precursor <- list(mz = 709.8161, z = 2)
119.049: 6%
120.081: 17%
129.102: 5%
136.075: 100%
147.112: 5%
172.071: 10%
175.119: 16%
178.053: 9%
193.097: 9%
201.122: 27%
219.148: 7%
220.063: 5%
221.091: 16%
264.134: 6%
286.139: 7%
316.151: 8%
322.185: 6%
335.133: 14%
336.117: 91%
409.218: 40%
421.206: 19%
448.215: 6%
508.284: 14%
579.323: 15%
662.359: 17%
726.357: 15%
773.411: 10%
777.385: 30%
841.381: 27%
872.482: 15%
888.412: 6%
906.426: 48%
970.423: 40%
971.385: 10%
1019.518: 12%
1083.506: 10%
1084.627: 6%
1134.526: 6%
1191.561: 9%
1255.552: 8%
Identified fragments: y1+ +R = 175.119, y2+ +F = 322.185, y3+ +S = 409.218, y4+ +V = 508.284, y5+ +A = 579.323, y6+ +M[Oxidation] = 726.357, y7+ +D = 841.381, y8+ +E = 970.423, y9+ +I = 1083.506, y11+ +GD = 1255.552, b2+ +YG = 221.091, b3+ +D = 336.117, y6-CH4SO+ = 662.359, y7-CH4SO+ = 777.385, y8-CH4SO+ = 906.426, y11-CH4SO+ = 1191.561, a2+ = 193.097, int(GDI) = 286.139, imm F = 120.081, imm Y = 136.075
Candidate sequences:
1. YGDIEDM[Oxidation]AVSFR: very high, 99%
Mods: oxidation on M7
Calculated monoisotopic mass: 1417.6184 Da
Precursor mass error: -0.5 ppm
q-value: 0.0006
From protein: Alkyldihydroxyacetonephosphate synthase (eapA, O96759)
Protein's organism: Dictyostelium discoideum
Precursor neutral mass: 1417.618 Da

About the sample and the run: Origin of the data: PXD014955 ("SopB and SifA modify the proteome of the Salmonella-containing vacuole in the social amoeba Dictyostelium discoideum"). Species in the dataset: Dictyostelium discoideum and Salmonella enterica subsp. enterica serovar Typhimurium str. 14028S. Experimental condition: fraction: gel slice 4. Proteolytic enzyme: trypsin. Mass spectrometer: Q Exactive. Fragmentation method: HCD.